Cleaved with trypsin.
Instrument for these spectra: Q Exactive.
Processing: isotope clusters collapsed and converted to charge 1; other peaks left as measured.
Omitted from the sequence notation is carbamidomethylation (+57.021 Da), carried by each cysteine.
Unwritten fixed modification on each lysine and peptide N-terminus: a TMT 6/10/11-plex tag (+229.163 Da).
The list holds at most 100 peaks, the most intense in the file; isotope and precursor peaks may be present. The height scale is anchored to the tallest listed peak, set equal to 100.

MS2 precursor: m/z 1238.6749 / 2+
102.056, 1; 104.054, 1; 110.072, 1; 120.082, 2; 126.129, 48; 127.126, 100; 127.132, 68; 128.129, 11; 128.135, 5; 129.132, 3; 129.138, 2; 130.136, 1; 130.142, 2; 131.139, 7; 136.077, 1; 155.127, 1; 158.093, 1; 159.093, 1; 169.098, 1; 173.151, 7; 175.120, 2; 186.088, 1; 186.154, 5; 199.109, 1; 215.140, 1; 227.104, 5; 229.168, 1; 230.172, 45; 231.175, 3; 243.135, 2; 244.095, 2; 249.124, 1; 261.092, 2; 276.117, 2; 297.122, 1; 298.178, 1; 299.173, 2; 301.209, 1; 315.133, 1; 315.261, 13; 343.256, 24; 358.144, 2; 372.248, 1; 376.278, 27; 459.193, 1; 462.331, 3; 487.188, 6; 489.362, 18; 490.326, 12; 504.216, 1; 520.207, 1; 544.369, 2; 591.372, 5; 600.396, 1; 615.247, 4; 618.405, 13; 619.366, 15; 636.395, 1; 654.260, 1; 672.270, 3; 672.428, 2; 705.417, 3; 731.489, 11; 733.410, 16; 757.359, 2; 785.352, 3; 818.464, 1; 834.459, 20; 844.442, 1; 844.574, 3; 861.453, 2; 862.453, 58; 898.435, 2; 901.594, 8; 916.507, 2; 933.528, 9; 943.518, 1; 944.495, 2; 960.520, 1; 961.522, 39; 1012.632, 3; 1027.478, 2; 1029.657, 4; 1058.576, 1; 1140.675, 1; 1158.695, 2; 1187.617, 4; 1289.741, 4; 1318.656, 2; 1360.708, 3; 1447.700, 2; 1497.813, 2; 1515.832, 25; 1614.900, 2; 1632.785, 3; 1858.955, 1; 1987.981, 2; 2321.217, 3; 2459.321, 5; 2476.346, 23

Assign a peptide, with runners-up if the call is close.
LFENEVPEMEQGLLEIK, probability 0.99

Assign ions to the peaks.
102.056: E immonium; 104.054: M immonium; 120.082: F immonium; 126.129: reporter ion; 127.126: reporter ion; 127.132: reporter ion; 128.129: reporter ion; 128.135: reporter ion; 129.132: reporter ion; 129.138: reporter ion; 130.136: reporter ion; 130.142: reporter ion; 131.139: reporter ion; 158.093: int(QG-CO); 186.088: int(QG); 199.109: int(PE-CO); 215.140: int(LE-CO); 227.104: int(PE); 230.172: whole tag; 231.175: whole tag isotope; 243.135: int(LE); 244.095: int(EN); 261.092: int(EM); 297.122: int(EQG-H2O); 299.173: int(QGL); 315.133: int(EQG); 315.261: a1; 343.256: b1; 358.144: int(PEM); 376.278: y1; 462.331: a2; 487.188: int(PEME); 489.362: y2; 490.326: b2; 520.207: int(FENE); 591.372: a3; 600.396: y3-H2O; 615.247: int(PEMEQ); 618.405: y3; 619.366: b3; 672.270: int(PEMEQG); 705.417: a4; 731.489: y4; 733.410: b4; 834.459: a5; 844.442: b5-H2O; 844.574: y5; 862.453: b5; 901.594: y6; 933.528: a6; 943.518: b6-H2O; 944.495: b6-NH3; 961.522: b6; 1012.632: y7-NH3; 1029.657: y7; 1058.576: b7; 1158.695: y8; 1187.617: b8; 1289.741: y9; 1318.656: b9; 1447.700: b10; 1497.813: y11-H2O; 1515.832: y11; 1614.900: y12; 1632.785: b12; 1858.955: b14; 1987.981: b15; 2476.346: precursor

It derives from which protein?
Transcription termination/antitermination protein NusA (nusA, Q0K9B8), residues 210 to 226.

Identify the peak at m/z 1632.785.
The ion at m/z 1632.785 is b12, corresponding to the first 12 residues (LFENEVPEMEQG), charge 1+.